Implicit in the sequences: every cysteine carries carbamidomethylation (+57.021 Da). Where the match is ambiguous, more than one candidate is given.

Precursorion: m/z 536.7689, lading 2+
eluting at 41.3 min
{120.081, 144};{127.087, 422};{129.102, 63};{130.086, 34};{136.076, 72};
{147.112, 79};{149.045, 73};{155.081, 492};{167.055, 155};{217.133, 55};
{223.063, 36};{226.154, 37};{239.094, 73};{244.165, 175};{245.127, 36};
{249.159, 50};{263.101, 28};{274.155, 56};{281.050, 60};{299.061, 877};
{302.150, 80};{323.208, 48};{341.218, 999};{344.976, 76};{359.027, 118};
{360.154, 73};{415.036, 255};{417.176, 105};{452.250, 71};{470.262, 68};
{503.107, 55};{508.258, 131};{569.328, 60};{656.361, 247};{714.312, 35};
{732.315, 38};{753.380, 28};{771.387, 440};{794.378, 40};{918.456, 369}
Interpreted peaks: y1 = 147.112 | y2 = 244.165 | y3 = 341.218 | y4 = 470.262 | y5 = 569.328 | y6 = 656.361 | y7 = 771.387 | y8 = 918.456 | y9^2 = 508.258 | b2 = 155.081 | b3 = 302.150 | b4 = 417.176 | b7 = 732.315 | y1-H2O = 129.102 | y1-NH3 = 130.086 | y2-H2O = 226.154 | y3-H2O = 323.208 | y4-H2O = 452.250 | y7-H2O = 753.380 | b7-H2O = 714.312 | a2 = 127.087 | a3 = 274.155 | int PF-CO = 217.133 | int PF = 245.127 | int FD = 263.101 | int PFD = 360.154 | imm. F = 120.081
ID: GPFDSVEPPK (firm, 99%)
Chemical formula: C49H73N11O16
Calculated monoisotopic mass: 1071.5237 Da
Precursor error: -0.4 ppm
Matched intensity: 69%
Bond coverage: 9 of 9
Source protein: Membrane-associated transporter protein (SLC45A2, Q9UMX9)
Taxon: Homo sapiens
Measured neutral mass: 1071.523 Da
Order not shown by the fragments: none

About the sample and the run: Species sampled: Homo sapiens. Which fragmentation method? HCD.